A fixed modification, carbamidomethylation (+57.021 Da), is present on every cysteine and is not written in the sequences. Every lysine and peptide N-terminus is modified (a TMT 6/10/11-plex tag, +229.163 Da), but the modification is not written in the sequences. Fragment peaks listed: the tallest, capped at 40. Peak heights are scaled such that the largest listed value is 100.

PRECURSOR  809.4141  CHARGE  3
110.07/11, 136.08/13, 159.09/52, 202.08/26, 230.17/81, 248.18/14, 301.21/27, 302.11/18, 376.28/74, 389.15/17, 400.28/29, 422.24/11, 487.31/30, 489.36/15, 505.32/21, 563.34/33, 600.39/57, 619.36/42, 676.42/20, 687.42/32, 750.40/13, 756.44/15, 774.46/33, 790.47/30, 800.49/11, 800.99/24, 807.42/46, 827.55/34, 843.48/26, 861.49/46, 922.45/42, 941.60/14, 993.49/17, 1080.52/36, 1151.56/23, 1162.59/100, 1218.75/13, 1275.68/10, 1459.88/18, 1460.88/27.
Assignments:
mz,ion
376.28,y1 +K
505.32,y2 +E
619.36,y3 +N
750.40,y4 +M
807.42,y5 +G
922.45,y6 +D
993.49,y7 +A
1080.52,y8 +S
1151.56,y9 +A
487.31,b3 +GSL
600.39,b4 +I
687.42,b5 +S
774.46,b6 +S
861.49,b7 +S
1162.59,b9 +WD
1275.68,b10 +I
756.44,b6-H2O
843.48,b7-H2O
302.11,int WD
389.15,int SWD
159.09,imm. W
230.17,tag ion
Best match: GSLISSSWDIASADGMNEK
Probability correct: 99%
Competing matches: none
PTMs: only the fixed ones; Molecular formula: C98[13C]8H170N24[15N]2O36S; Bonds covered: 15 of 18; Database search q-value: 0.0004; Observed mass: 2425.220 Da; Specificity: one end was not made by the enzyme; Residues whose order the peaks leave open: G1-L3, W8-D9

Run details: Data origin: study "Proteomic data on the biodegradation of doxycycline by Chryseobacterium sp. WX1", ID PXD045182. The sample was prepared from Chryseobacterium sp. P567. Conditions of this sample: strain: WX1; material: cells; time: 24 h; medium: doxycycline degradation medium. Protein digestion was performed with trypsin. Which instrument and fragmentation? Orbitrap Exploris 480 and HCD.